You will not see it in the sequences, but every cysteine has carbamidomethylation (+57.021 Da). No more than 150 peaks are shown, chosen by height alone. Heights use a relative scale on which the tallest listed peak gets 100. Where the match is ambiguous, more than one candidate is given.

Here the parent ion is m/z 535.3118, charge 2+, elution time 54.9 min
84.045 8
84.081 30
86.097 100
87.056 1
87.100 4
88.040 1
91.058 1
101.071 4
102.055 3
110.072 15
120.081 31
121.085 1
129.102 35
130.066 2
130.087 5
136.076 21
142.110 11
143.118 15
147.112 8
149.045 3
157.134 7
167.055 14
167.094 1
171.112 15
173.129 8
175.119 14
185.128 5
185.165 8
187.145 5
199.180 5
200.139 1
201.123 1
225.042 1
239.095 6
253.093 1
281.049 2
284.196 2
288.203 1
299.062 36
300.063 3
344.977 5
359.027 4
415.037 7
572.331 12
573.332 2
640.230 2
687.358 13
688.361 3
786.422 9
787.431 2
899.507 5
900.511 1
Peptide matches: {"VALVDFHLR": "99%"}
PTMs: none; Theoretical neutral mass: 1068.6080 Da; Intensity explained: 52%; Bond coverage: 6 of 8; Stretches of unproven order: V1-A2, F6-H7
Peak identities: Imm-L/I (86.10), Imm-L/I M+1 (87.10), Imm-D (88.04), Imm-H (110.07), Imm-F (120.08), Imm-F M+1 (121.09), a2 (143.12), internal AL-CO (157.13), b2 (171.11), y1 (175.12), internal AL (185.13), b3 (284.20), y2 (288.20), y4 (572.33), y4 M+1 (573.33), y5 (687.36), y5 M+1 (688.36), y6 (786.42), y6 M+1 (787.43), y7 (899.51), y7 M+1 (900.51)

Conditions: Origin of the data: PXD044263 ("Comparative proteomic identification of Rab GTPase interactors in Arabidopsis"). Source organism: Arabidopsis thaliana. Sample details: strain: Col-0; material: roots; treatment: naphthyl acetic acid; dose: 5 µM; time: 3 days after treatment (17 days growth); medium: 0.3x Murashige and Skoog, 1% sucrose, liquid; extract: anti-GFP co-immunoprecipitation of crosslinked microsomes. Digestion protease: trypsin. Acquisition was done on Q Exactive.